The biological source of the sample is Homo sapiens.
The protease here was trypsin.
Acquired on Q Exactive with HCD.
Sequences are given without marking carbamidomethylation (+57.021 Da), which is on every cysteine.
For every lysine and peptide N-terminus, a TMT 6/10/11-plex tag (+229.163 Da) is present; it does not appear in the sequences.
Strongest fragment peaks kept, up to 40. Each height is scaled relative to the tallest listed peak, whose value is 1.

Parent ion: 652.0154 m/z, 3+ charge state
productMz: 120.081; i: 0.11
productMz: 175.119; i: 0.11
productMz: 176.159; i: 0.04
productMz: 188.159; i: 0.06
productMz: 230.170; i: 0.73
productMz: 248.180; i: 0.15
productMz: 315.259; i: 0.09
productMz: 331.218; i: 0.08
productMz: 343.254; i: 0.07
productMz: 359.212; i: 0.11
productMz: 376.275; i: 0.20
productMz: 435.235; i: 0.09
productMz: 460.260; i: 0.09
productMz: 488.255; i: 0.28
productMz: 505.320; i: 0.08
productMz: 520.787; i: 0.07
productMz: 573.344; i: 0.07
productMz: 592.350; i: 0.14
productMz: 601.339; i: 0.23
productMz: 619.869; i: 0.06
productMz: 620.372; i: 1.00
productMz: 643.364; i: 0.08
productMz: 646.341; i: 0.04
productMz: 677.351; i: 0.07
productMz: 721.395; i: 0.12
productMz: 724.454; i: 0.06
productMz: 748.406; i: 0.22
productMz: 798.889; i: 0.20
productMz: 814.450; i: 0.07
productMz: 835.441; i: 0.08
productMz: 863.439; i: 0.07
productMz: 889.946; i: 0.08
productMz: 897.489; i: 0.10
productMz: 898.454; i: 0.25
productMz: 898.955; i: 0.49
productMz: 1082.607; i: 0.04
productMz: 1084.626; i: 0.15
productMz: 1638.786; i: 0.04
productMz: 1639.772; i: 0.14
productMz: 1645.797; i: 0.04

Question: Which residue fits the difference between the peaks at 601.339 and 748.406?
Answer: The residue mass of phenylalanine (F) is 147.068, which matches the gap of 147.067.

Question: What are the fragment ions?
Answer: {"376.275": "y1 +K", "505.320": "y2 +E", "592.350": "y3 +S", "721.395": "y4 +E", "677.351": "y9 2+", "359.212": "b1 +E", "488.255": "b2 +E", "601.339": "b3 +I", "748.406": "b4 +F", "835.441": "b5 +S", "331.218": "a1", "460.260": "a2", "573.344": "a3", "646.341": "parent-NH3 3+", "120.081": "immonium F", "230.170": "intact tag"}

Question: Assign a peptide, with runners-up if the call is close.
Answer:
1. EEIFSQNRESEK | 99%

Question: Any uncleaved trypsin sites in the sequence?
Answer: 1 altogether: after R8.

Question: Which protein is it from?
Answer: Myosin-14 (MYH14, Q7Z406), residues 1686 to 1697.

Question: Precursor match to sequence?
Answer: Calculation gives m/z 652.0142, hence an error of +1.8 ppm.

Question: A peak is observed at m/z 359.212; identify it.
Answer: m/z 359.212 is b1: the first residue (E), charge 1+.